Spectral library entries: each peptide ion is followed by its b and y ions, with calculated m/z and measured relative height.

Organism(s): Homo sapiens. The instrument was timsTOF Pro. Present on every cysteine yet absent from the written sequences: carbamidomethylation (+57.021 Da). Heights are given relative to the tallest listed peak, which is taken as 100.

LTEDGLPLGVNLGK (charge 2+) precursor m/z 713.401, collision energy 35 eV
mz:317.218 ab:26 y3
mz:431.261 ab:60 y4
mz:516.230 ab:95 b5
mz:530.330 ab:49 y5
mz:587.351 ab:44 y6
mz:629.314 ab:49 b6
mz:700.435 ab:51 y7
mz:726.367 ab:31 b7
mz:797.488 ab:100 y8
mz:839.451 ab:34 b8
mz:896.472 ab:61 b9
mz:910.572 ab:50 y9
mz:967.594 ab:91 y10
mz:1082.620 ab:51 y11
mz:1211.663 ab:13 y12

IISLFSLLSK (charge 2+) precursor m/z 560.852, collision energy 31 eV
mz:347.229 ab:100 y3
mz:547.345 ab:20 y5
mz:694.413 ab:63 y6
mz:807.497 ab:15 y7
mz:894.529 ab:44 y8
mz:1007.614 ab:54 y9

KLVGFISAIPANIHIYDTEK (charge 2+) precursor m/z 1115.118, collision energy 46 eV
mz:655.293 ab:93 y5
mz:816.498 ab:63 b8
mz:929.582 ab:72 b9
mz:1413.737 ab:72 y12
mz:1571.806 ab:100 y14

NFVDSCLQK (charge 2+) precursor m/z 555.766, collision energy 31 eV
mz:275.171 ab:76 y2
mz:635.318 ab:55 y5
mz:750.345 ab:100 y6
mz:836.361 ab:88 b7
mz:849.413 ab:62 y7
mz:996.482 ab:54 y8

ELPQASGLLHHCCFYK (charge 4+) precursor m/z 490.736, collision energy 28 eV
mz:310.176 ab:50 y2
mz:457.245 ab:60 y3
mz:457.686 ab:83 y6 2+
mz:468.245 ab:55 b4
mz:526.215 ab:59 y7 2+
mz:539.282 ab:42 b5
mz:617.275 ab:57 y4
mz:667.810 ab:91 y10 2+
mz:711.326 ab:58 y11 2+
mz:746.845 ab:80 y12 2+
mz:777.306 ab:18 y5
mz:914.365 ab:100 y6
mz:1051.424 ab:52 y7
mz:1164.508 ab:45 y8

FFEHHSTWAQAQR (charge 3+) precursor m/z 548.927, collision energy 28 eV
mz:374.215 ab:33 y3
mz:502.273 ab:45 y4
mz:542.768 ab:31 y9 2+
mz:561.246 ab:25 b4
mz:573.310 ab:100 y5
mz:675.819 ab:70 y11 2+
mz:698.305 ab:12 b5
mz:749.353 ab:33 y12 2+
mz:759.390 ab:26 y6
mz:785.337 ab:23 b6
mz:860.437 ab:11 y7
mz:886.384 ab:30 b7
mz:947.469 ab:26 y8
mz:1072.464 ab:19 b8
mz:1084.528 ab:8 y9

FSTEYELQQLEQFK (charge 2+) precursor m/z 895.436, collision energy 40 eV
mz:422.240 ab:58 y3
mz:465.198 ab:48 b4
mz:551.282 ab:35 y4
mz:628.261 ab:29 b5
mz:664.366 ab:43 y5
mz:757.304 ab:30 b6
mz:792.425 ab:63 y6
mz:870.388 ab:48 b7
mz:920.484 ab:31 y7
mz:998.447 ab:41 b8
mz:1033.568 ab:100 y8
mz:1126.505 ab:40 b9
mz:1162.610 ab:51 y9
mz:1325.674 ab:25 y10
mz:1368.632 ab:24 b11
mz:1454.716 ab:27 y11

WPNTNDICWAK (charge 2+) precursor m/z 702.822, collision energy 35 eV
mz:218.150 ab:66 y2
mz:284.139 ab:40 b2
mz:398.182 ab:44 b3
mz:404.229 ab:18 y3
mz:499.230 ab:37 b4
mz:564.260 ab:79 y4
mz:677.344 ab:94 y5
mz:728.300 ab:27 b6
mz:792.371 ab:46 y6
mz:841.384 ab:17 b7
mz:906.414 ab:23 y7
mz:1001.415 ab:38 b8
mz:1007.461 ab:42 y8
mz:1121.504 ab:100 y9
mz:1218.557 ab:29 y10

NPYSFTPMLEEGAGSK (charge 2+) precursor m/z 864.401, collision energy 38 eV
mz:375.166 ab:37 b3
mz:462.198 ab:51 b4
mz:677.310 ab:48 y7
mz:710.314 ab:88 b6
mz:790.394 ab:31 y8
mz:807.367 ab:86 b7
mz:921.435 ab:24 y9
mz:1018.487 ab:100 y10
mz:1119.535 ab:59 y11
mz:1266.604 ab:45 y12
mz:1353.635 ab:35 y13
mz:1516.699 ab:6 y14

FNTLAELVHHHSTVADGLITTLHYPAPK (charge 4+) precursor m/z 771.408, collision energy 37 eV
mz:412.255 ab:61 y4
mz:570.824 ab:63 y10 2+
mz:575.319 ab:34 y5
mz:627.366 ab:100 y11 2+
mz:713.390 ab:95 y13 2+
mz:748.909 ab:85 y14 2+
mz:793.907 ab:71 b14 2+
mz:825.462 ab:61 y7
mz:848.967 ab:83 y16 2+
mz:892.483 ab:52 y17 2+
mz:915.450 ab:68 b17 2+
mz:926.509 ab:23 y8
mz:971.992 ab:77 b18 2+
mz:1027.557 ab:7 y9
mz:1098.071 ab:41 y20 2+
mz:1140.641 ab:56 y10

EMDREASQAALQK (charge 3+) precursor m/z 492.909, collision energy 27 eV
mz:275.171 ab:53 y2
mz:388.255 ab:94 y3
mz:459.293 ab:88 y4
mz:509.717 ab:95 b9 2+
mz:530.330 ab:60 y5
mz:532.218 ab:56 b4
mz:551.304 ab:34 y10 2+
mz:608.818 ab:100 y11 2+
mz:658.388 ab:69 y6
mz:661.261 ab:43 b5
mz:665.806 ab:64 b12 2+
mz:674.338 ab:54 y12 2+
mz:732.298 ab:44 b6
mz:745.420 ab:40 y7
mz:819.330 ab:25 b7
mz:945.500 ab:23 y9
mz:947.389 ab:82 b8
mz:1018.426 ab:31 b9
mz:1089.463 ab:52 b10